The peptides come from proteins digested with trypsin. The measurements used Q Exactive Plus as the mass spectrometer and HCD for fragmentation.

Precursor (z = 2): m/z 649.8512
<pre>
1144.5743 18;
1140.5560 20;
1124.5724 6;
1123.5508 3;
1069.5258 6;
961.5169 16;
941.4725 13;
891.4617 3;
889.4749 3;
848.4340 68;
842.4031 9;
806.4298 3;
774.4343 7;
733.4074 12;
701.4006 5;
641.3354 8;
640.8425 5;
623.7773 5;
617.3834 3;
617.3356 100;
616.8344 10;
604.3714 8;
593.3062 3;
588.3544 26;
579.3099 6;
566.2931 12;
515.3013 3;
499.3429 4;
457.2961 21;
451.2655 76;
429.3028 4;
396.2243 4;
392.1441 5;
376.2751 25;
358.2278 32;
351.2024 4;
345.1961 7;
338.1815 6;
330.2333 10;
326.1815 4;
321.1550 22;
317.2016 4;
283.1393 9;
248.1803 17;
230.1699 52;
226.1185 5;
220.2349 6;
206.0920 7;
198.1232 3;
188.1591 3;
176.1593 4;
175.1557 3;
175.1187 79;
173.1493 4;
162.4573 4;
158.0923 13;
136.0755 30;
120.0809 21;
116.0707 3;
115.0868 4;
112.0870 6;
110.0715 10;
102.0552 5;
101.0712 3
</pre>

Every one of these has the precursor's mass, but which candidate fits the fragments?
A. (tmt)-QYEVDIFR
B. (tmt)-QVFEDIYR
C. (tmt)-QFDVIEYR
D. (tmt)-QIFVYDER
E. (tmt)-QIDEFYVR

B: (tmt)-QVFEDIYR. The b and y ion matches total 4 for A, 12 for B, 6 for C, 4 for D and 4 for E.

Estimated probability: 99%
Fragment matches: 101.0712 [imm(Q)] | 102.0552 [imm(E)] | 112.0870 [imm(R-NH3)] | 120.0809 [imm(F)] | 136.0755 [imm(Y)] | 158.0923 [y_1-NH3] | 175.1187 [y_1] | 230.1699 [whole tag] | 321.1550 [y_2-NH3] | 330.2333 [a_1] | 338.1815 [y_2] | 358.2278 [b_1] | 392.1441 [internal FED] | 429.3028 [a_2] | 451.2655 [y_3] | 457.2961 [b_2] | 566.2931 [y_4] | 640.8425 [p-H2O++] | 641.3354 [p-NH3++] | 733.4074 [b_4] | 842.4031 [y_6] | 848.4340 [b_5] | 941.4725 [y_7] | 961.5169 [b_6] | 1124.5724 [b_7]